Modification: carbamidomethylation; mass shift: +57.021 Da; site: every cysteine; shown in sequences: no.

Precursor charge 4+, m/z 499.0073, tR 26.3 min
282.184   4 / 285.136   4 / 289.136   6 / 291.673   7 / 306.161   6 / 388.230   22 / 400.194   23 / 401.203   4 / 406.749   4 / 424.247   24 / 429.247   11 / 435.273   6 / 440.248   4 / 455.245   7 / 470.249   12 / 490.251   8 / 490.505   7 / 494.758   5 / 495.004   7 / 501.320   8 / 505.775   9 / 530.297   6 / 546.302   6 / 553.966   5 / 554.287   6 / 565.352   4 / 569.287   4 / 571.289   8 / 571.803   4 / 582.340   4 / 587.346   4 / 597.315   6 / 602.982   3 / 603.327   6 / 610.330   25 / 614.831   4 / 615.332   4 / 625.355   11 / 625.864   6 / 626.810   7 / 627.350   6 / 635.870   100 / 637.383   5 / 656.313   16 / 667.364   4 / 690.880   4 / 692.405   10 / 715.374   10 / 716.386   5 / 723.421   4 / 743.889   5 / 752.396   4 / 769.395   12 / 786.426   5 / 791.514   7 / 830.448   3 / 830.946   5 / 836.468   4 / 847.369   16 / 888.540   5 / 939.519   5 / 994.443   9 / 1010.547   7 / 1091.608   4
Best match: WFGVQFHPEVVHTPQGK
Match confidence: high, 99%
Formula: C95H133N25O23
Explained intensity: 21%
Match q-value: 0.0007
Protein: GMP synthase [glutamine-hydrolyzing] (guaA, Q1D5W6)
Protein positions: 167-183
Organism: Myxococcus xanthus
Observed mass: 1992.000 Da
Cleavage: one end was not made by the enzyme
Residues whose order the peaks leave open: G3-V4, Q5-F6, P8-V11, P14-Q15, G16-K17
Peak annotations: y4+ = 429.247, y5+ = 530.297, y6+ = 667.364, y10+ = 1091.608, y10++ = 546.302, y11++ = 614.831, y13++ = 752.396, y15++ = 830.448, y15+++ = 553.966, y16+++ = 602.982, b4+ = 490.251, b15+++ = 597.315, y8-H2O++ = 424.247, y13-NH3++ = 743.889, a2+ = 306.161, precursor-NH3++++ = 494.758, precursor-NH3++++ iso1 = 495.004, y11++ iso1 = 615.332, y15++ iso1 = 830.946

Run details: The sample was sourced from Myxococcus xanthus DK 1622. Conditions of this sample: strain: DK1622 background; material: cells. The sample was digested using trypsin. Fragmentation: HCD; instrument: Orbitrap Exploris 480.